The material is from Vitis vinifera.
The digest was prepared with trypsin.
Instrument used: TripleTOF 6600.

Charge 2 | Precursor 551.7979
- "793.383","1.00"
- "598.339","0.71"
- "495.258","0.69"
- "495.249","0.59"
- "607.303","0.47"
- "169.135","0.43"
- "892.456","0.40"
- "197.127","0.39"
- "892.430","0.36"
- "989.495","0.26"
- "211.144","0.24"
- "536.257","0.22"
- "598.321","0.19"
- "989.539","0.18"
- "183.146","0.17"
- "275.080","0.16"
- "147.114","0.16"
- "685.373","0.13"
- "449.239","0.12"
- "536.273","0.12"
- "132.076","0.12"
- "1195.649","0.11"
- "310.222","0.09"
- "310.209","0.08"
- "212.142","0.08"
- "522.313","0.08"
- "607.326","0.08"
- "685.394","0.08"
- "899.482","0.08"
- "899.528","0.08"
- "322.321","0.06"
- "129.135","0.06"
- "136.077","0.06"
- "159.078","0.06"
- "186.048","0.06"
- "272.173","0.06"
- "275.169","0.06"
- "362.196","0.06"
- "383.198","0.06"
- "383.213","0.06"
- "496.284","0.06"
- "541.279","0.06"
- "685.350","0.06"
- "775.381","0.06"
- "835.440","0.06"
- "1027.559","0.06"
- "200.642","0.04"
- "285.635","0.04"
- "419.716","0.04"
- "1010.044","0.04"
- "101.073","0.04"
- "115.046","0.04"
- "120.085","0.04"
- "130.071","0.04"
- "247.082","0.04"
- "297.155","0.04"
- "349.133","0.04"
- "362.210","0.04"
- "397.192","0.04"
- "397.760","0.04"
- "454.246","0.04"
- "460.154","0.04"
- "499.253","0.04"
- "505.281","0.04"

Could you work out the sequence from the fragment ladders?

The neutral mass of the precursor (m/z 551.7979, 2+) is 1101.581 Da.

Reading the y ions from the C-terminus, with water plus a proton (19.018) as the start:
y1 147.114: +128.096 = K
y(n) 275.169: +128.055 = maybe Q, or A + G; order not shown
y(n) 362.210: +87.041 = S
y(n) 449.239: +87.029 = S
y(n) 536.273: +87.034 = S
y(n) 607.303: +71.030 = A
y(n) 793.383: +186.080 = W
y(n) 892.456: +99.073 = V
y(n) 989.495: +97.039 = P
The gap from the last y ion to the whole peptide (MH+) is 113.09, which corresponds to L/I

b ions: N-terminus first, starting mass one proton (1.007):
b2 211.144: +210.137 = maybe L/I + P; order not shown
b3 310.209: +99.065 = V
b4 496.284: +186.075 = W

Together the steps give LPVWASSS[128.055]K, with each open stretch written as its mass. Mass does not tell L from I, so L stands for either.

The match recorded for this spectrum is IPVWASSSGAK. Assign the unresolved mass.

The gap of 128.055 is GA, calculated 128.059.
Whole peptide: calculated 1101.582 Da, measured 1101.581.

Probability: 0.99
Annotation: y1 (147.114); internal-AS (159.078); internal-PV-CO (169.135); a2 (183.146); internal-PV (197.127); b2 (211.144); y3 (275.169); b3 (310.209); y4 (362.210); internal-PVW (383.213); y8 2+ (397.192); y5 (449.239); internal-PVWA (454.246); y10 2+ (495.258); b4 (496.284); y6 (536.273); internal-PVWAS (541.279); y7 (607.303); y8-H2O (775.381); y8 (793.383); y9 (892.456); y10 (989.495)